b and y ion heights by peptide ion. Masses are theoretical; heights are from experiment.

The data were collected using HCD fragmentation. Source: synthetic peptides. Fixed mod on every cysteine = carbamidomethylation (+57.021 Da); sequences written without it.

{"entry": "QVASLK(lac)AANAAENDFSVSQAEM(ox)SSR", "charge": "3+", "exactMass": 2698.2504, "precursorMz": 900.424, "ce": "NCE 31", "peaks": [[175.119, 31, "y1+"], [228.134, 29, "b2+"], [262.151, 32, "y2+"], [299.171, 24, "b3+"], [349.183, 38, "y3+"], [350.205, 1, "b6++"], [385.724, 9, "b7++"], [386.203, 15, "b4+"], [412.682, 2, "y7++"], [456.198, 27, "y8++"], [478.264, 10, "b9++"], [496.218, 29, "y4+"], [499.287, 14, "b5+"], [513.783, 18, "b10++"], [625.261, 52, "y5+"], [696.298, 61, "y6+"], [699.404, 32, "b6+"], [770.441, 24, "b7+"], [801.892, 8, "b15++"], [824.357, 36, "y7+"], [841.478, 20, "b8+"], [911.389, 100, "y8+"], [955.521, 7, "b9+"], [965.416, 4, "y18++"], [1010.457, 21, "y9+"], [1026.558, 15, "b10+"], [1097.489, 59, "y10+"], [1097.595, 6, "b11+"], [1226.638, 10, "b12+"], [1244.558, 20, "y11+"], [1340.680, 3, "b13+"], [1359.584, 4, "y12+"], [1455.707, 7, "b14+"], [1473.627, 10, "y13+"], [1673.707, 1, "y15+"]]}

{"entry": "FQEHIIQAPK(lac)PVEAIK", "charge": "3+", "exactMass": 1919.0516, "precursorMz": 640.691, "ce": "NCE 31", "peaks": [[147.113, 31, "y1+"], [260.197, 7, "y2+"], [271.622, 1, "b4++"], [276.134, 7, "b2+"], [328.703, 17, "y6++"], [331.234, 8, "y3+"], [384.706, 1, "b6++"], [405.177, 1, "b3+"], [428.761, 3, "y7++"], [448.735, 14, "b7++"], [460.277, 11, "y4+"], [477.287, 81, "y8++"], [484.253, 6, "b8++"], [512.805, 11, "y9++"], [542.236, 30, "b4+"], [559.345, 4, "y5+"], [576.835, 1, "y10++"], [632.838, 7, "b10++"], [655.320, 41, "b5+"], [656.398, 100, "y6+"], [758.448, 1, "y13++"], [768.404, 35, "b6+"], [795.420, 1, "b13++"], [856.514, 14, "y7+"], [896.462, 23, "b7+"], [953.567, 76, "y8+"], [967.500, 35, "b8+"], [1024.604, 12, "y9+"], [1064.552, 4, "b9+"], [1152.662, 1, "y10+"], [1264.668, 2, "b10+"]]}

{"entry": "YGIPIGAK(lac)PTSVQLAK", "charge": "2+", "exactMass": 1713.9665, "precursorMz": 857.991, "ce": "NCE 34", "peaks": [[147.113, 28, "y1+"], [218.150, 17, "y2+"], [221.092, 15, "b2+"], [331.234, 11, "y3+"], [334.176, 7, "b3+"], [431.229, 7, "b4+"], [459.293, 14, "y4+"], [522.308, 7, "y9++"], [558.361, 4, "y5+"], [645.393, 5, "y6+"], [691.406, 25, "y13++"], [746.441, 4, "y7+"], [843.493, 100, "y8+"], [1043.609, 21, "y9+"], [1114.647, 12, "y10+"], [1171.668, 67, "y11+"], [1284.752, 7, "y12+"], [1381.805, 24, "y13+"]]}

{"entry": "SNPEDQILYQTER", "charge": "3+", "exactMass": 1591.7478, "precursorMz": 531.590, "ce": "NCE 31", "peaks": [[175.119, 19, "y1+"], [202.082, 34, "b2+"], [267.138, 1, "y4++"], [299.135, 1, "b3+"], [304.162, 4, "y2+"], [348.669, 5, "y5++"], [405.209, 18, "y3+"], [405.211, 18, "y6++"], [428.178, 2, "b4+"], [533.268, 38, "y4+"], [543.205, 3, "b5+"], [647.817, 1, "y10++"], [671.263, 18, "b6+"], [696.331, 100, "y5+"], [696.344, 100, "y11++"], [784.347, 11, "b7+"], [809.415, 36, "y6+"], [897.431, 2, "b8+"], [922.499, 6, "y7+"], [1050.558, 3, "y8+"], [1060.495, 1, "b9+"], [1165.585, 4, "y9+"], [1294.627, 3, "y10+"]]}